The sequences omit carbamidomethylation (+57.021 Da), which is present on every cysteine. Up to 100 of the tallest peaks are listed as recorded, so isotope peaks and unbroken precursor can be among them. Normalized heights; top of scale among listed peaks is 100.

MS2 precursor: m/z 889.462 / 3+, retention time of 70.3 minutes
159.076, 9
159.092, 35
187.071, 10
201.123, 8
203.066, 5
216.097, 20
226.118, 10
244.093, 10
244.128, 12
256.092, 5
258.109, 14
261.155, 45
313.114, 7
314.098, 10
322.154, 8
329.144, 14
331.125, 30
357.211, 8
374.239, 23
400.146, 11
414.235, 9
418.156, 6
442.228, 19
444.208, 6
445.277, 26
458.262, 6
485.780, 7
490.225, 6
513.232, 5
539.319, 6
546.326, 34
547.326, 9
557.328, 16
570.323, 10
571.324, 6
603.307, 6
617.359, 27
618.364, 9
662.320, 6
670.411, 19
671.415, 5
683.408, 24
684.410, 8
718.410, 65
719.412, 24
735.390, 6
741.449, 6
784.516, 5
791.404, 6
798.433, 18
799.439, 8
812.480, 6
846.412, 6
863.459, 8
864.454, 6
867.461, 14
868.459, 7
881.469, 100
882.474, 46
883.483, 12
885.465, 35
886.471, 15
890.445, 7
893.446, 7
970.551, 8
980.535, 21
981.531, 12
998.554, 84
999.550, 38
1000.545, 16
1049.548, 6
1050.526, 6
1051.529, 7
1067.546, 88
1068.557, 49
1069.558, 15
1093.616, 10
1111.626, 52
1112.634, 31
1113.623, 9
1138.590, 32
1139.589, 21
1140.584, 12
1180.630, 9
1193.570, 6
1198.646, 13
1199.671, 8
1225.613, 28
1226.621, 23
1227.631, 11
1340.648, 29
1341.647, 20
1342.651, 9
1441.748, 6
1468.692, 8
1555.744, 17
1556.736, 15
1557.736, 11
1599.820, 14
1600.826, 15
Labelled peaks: 261.155 -> y2 | 374.239 -> y3 | 445.277 -> y4 | 546.326 -> y5 | 617.359 -> y6 | 718.410 -> y7 | 881.469 -> y8 | 1067.546 -> y9 | 1138.590 -> y10 | 1225.613 -> y11 | 1340.648 -> y12 | 1468.692 -> y13 | 1555.744 -> y14 | 187.071 -> b2 | 258.109 -> b3 | 329.144 -> b4 | 442.228 -> b5 | 570.323 -> b6 | 683.408 -> b7 | 798.433 -> b8 | 885.465 -> b9 | 998.554 -> b10 | 1111.626 -> b11 | 1198.646 -> b12 | 1441.748 -> b14 | 1599.820 -> b16 | 893.446 -> b17^2 | 244.128 -> y2-NH3 | 357.211 -> y3-NH3 | 863.459 -> y8-H2O | 1049.548 -> y9-H2O | 1050.526 -> y9-NH3 | 662.320 -> y12-NH3^2 | 867.461 -> b9-H2O | 980.535 -> b10-H2O | 1093.616 -> b11-H2O | 791.404 -> b16-H2O^2 | 159.076 -> a2 | 414.235 -> a5 | 970.551 -> a10 | 201.123 -> internal SI | 203.066 -> internal DS | 216.097 -> internal SQ | 244.093 -> internal QD | 313.114 -> internal SQD-H2O | 331.125 -> internal SQD | 418.156 -> internal SQDS | 444.208 -> internal ISQD | 159.092 -> imm(W) | 547.326 -> y5 iso1 | 571.324 -> b6 iso1 | 618.364 -> y6 iso1 | 684.410 -> b7 iso1 | 719.412 -> y7 iso1 | 799.439 -> b8 iso1 | 868.459 -> b9-H2O iso1 | 882.474 -> y8 iso1 | 883.483 -> y8 iso2 | 886.471 -> b9 iso1 | 981.531 -> b10-H2O iso1 | 999.550 -> b10 iso1 | 1000.545 -> b10 iso2 | 1051.529 -> y9-NH3 iso1 | 1068.557 -> y9 iso1 | 1069.558 -> y9 iso2 | 1112.634 -> b11 iso1 | 1139.589 -> y10 iso1 | 1140.584 -> y10 iso2 | 1226.621 -> y11 iso1 | 1227.631 -> y11 iso2 | 1341.647 -> y12 iso1 | 1342.651 -> y12 iso2 | 1556.736 -> y14 iso1 | 1557.736 -> y14 iso2 | 1600.826 -> b16 iso1
First choice: GEAALKIDSIISQDSAWYTATAINK (confident)
Chemical formula: C118H188N30O40 | Share of listed intensity explained: 89% | Protein's organism: Mus musculus | Observed mass: 2665.364 Da

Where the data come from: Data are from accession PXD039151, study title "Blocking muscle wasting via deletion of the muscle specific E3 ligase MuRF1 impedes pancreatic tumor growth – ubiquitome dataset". The sample derives from Mus musculus. Sample details: material: tibialis anterior muscle (pooled); extract: diGly (K-ε-GG) ubiquitin remnant peptide enrichment. Digestion was done with trypsin. The peptide ions were fragmented by HCD; the mass spectrometer was Orbitrap Fusion Lumos.